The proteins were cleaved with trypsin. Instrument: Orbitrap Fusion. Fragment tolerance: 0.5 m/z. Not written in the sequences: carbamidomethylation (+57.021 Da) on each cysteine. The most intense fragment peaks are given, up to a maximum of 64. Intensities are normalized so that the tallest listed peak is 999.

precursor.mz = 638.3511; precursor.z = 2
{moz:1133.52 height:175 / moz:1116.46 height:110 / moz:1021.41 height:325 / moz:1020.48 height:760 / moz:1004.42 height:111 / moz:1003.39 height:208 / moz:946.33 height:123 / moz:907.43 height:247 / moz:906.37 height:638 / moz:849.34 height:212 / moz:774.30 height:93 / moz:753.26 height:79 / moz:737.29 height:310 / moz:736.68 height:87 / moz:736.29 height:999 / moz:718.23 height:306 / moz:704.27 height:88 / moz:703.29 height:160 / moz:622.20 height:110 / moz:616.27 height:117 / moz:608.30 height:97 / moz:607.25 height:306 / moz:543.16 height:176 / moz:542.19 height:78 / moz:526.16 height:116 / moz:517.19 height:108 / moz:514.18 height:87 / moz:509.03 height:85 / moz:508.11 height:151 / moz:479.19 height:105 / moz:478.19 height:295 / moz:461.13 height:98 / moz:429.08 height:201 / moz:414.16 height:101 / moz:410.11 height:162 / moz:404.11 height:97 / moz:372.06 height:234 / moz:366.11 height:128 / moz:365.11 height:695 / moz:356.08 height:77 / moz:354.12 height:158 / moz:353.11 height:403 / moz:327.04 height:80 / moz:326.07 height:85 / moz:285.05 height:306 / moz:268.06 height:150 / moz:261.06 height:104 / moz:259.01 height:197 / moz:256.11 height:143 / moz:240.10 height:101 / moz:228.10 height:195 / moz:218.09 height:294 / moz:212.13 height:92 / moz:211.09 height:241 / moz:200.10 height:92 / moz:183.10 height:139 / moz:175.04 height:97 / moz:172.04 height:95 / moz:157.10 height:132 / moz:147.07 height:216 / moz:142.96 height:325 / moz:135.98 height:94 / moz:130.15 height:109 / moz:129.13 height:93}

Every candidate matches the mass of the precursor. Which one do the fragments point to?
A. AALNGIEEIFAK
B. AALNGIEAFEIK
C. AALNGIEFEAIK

Which one? A, AALNGIEEIFAK.

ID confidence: 99%
Fragment annotation: y1 = 147.07; y2 = 218.09; y3 = 365.11; y4 = 478.19; y5 = 607.25; y6 = 736.29; y7 = 849.34; y8 = 906.37; y9 = 1020.48; y10 = 1133.52; b2 = 142.96; b3 = 256.11; y2-H2O = 200.10; y9-NH3 = 1003.39; y10-NH3 = 1116.46; b4-NH3 = 353.11; b5-NH3 = 410.11; a3 = 228.10; y3 isotope = 366.11; y4 isotope = 479.19; y5 isotope = 608.30; y8 isotope = 907.43; y9-NH3 isotope = 1004.42; y9 isotope = 1021.41